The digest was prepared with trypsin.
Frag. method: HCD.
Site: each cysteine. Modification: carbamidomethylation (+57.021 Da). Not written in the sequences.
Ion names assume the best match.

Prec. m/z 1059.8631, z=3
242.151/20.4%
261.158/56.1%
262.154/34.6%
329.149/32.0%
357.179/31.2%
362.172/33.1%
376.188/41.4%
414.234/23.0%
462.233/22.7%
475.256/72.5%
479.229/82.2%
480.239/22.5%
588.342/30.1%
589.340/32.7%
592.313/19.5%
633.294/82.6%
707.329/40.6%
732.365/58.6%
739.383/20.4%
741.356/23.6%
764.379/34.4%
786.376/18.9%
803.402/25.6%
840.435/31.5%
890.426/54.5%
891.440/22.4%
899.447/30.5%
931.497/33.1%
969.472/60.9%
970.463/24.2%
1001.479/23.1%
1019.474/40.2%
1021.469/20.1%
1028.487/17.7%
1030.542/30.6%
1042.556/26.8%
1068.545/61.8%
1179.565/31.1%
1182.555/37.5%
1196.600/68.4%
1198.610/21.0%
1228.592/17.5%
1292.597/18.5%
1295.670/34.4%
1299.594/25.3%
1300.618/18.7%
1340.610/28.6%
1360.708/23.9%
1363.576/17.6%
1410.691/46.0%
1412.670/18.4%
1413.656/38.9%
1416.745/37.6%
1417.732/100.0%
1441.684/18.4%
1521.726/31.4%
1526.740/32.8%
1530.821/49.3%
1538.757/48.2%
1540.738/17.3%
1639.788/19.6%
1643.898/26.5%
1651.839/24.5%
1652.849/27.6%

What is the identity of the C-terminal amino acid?
Lysine (K)

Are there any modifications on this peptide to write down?
Nope.

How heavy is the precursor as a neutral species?
3176.567 Da. Working: subtract the proton mass 1.00728 from the m/z, then multiply by 3.

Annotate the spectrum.
mz,ion
261.158,y2
479.229,y4
592.313,y5
739.383,y6
840.435,y7
969.472,y8
1068.545,y9
1196.600,y10
1295.670,y11
1410.691,y12
1538.757,y13
1651.839,y14
786.376,b7
899.447,b8
1028.487,b9
1228.592,b11
1299.594,b12
1413.656,b13
707.329,b13^2
1526.740,b14
1179.565,y10-NH3
1521.726,y13-NH3
357.179,int(NIE)
1652.849,y14 M+1

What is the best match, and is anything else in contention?
IKEEDGNIEEAANILQDVQVETFISMNK
Reliability: 0.99
Probably mixed in: IDFVLIGSEIVTDNGGIINK, 2+, precursor 1059.08. Ions: b3 376.188, b4 475.256, b5 588.342, y14 1416.745